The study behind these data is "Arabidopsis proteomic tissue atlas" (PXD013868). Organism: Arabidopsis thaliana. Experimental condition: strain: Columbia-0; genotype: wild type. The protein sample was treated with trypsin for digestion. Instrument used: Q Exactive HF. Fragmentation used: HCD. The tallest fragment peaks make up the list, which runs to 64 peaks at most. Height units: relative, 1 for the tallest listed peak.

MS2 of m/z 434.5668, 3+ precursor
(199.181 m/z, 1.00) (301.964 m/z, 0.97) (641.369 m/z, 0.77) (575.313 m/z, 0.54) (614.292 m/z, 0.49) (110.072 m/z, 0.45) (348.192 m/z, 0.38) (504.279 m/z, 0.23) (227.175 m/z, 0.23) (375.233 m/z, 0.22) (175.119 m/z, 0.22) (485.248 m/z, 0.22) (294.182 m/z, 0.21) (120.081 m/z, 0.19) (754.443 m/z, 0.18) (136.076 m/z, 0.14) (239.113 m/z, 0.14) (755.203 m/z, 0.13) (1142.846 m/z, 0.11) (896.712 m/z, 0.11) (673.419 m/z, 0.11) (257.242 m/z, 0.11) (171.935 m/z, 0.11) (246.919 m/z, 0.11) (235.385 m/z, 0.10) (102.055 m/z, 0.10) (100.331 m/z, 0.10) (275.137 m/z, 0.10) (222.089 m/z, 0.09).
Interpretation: HTVFEIAESLR
Assignment confidence: 0.99
Modified residues: none | Elemental formula: C58H92N16O18 | Theoretical neutral mass: 1300.6776 Da | Intensity explained: 40% | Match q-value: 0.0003 | Neutral mass: 1300.679 Da | Stretches of unproven order: H1-T2, V3-F4, S9-L10
Interpreted peaks: {"575.313": "y5", "614.292": "b5", "110.072": "H immonium", "348.192": "int TVF", "504.279": "y4", "375.233": "y3", "175.119": "y1", "485.248": "b4", "120.081": "F immonium", "239.113": "b2", "102.055": "E immonium"}